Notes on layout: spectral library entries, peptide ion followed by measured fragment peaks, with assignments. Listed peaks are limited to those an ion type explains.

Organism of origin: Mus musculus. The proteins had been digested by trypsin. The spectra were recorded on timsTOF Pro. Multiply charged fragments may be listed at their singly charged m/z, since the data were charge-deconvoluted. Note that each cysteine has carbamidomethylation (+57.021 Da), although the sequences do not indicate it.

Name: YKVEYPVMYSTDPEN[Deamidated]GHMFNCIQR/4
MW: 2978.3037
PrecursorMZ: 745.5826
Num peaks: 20
227.100 39 internal PE
394.179 49 internal VMY
520.268 41 b4
553.250 128 y8^2+
665.330 48 b5-18
667.249 70 internal PEN[Deamidated]GHM
683.339 220 b5
690.338 93 y5
695.298 95 y11-17^2+
780.389 89 b6
801.337 78 y13-17^2+
837.396 86 y6
879.460 440 b7
895.370 104 y15-17^2+
968.439 97 y7
985.415 53 y16^2+
1010.496 213 b8
1162.515 135 y9
1503.644 999 y12
1806.746 399 y15
Probability: 95%